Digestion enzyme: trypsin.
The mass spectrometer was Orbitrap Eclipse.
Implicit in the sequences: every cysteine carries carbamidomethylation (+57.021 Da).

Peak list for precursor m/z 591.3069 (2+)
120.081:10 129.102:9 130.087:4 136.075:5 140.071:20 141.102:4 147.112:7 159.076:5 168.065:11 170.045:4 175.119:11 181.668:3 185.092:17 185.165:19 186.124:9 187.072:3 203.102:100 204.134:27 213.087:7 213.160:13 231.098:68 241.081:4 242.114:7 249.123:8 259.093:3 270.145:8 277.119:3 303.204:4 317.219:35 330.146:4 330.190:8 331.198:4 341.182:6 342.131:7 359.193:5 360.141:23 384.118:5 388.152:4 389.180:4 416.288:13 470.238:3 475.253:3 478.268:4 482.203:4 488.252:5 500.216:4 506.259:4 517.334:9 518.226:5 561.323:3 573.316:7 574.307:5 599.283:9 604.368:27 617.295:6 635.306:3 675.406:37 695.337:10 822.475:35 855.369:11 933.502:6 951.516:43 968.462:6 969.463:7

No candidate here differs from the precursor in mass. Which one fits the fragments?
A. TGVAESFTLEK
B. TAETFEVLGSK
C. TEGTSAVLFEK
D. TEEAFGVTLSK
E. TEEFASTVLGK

The answer is E. b and y ions matched to peaks: 2 for A, 1 for B, 3 for C, 6 for D and 11 for E.

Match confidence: near certain
Peak assignments: 120.081 is Imm-F, 129.102 is y1-H2O, 130.087 is y1-NH3, 147.112 is y1, 159.076 is int(AS), 185.165 is int(VL-CO), 186.124 is y2-H2O, 203.102 is a2, 204.134 is y2, 213.087 is b2-H2O, 213.160 is int(VL), 231.098 is b2, 241.081 is int(EE-H2O), 249.123 is int(EF-CO), 259.093 is int(EE), 277.119 is int(EF), 317.219 is y3, 342.131 is b3-H2O, 359.193 is int(ASTV), 360.141 is b3, 416.288 is y4, 517.334 is y5, 604.368 is y6, 675.406 is y7, 822.475 is y8, 933.502 is y9-H2O, 951.516 is y9